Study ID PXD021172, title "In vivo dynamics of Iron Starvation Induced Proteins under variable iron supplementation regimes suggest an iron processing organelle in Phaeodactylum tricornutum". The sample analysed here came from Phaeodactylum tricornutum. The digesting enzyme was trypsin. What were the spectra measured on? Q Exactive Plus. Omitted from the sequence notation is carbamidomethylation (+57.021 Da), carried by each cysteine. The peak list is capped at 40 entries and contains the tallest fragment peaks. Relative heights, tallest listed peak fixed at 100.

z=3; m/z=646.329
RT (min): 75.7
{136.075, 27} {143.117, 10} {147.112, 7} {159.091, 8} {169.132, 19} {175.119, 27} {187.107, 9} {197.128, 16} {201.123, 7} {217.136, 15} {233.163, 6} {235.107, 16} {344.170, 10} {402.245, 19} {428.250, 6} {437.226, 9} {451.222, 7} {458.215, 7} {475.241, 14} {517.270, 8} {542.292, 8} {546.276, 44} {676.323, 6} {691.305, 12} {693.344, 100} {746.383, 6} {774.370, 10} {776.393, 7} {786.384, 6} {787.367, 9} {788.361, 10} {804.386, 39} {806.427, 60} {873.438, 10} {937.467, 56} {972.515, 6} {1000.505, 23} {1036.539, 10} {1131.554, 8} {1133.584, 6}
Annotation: 175.119 y1; 475.241 y3; 546.276 y4; 693.344 y5; 806.427 y6; 937.467 y7; 1036.539 y8; 1133.584 y9; 691.305 b6; 804.386 b7; 451.222 b8^2; 1000.505 b9; 1131.554 b10; 344.170 y2-NH3; 458.215 y3-NH3; 676.323 y5-NH3; 787.367 b7-NH3; 235.107 a2; 776.393 a7; 972.515 a9; 169.132 internal-PV-CO; 197.128 internal-PV; 428.250 internal-KEGL; 159.091 immonium W
Putative peptide: DFNKEGLPVMIFANWR (0.99)
PTMs: none; Elemental formula: C90H133N23O23S; Intensity explained: 76%; Backbone bonds with an ion: 9 of 15; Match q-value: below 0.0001; Measured neutral mass: 1935.965 Da; Order not fixed by the main ion series: D1-G6, N14-W15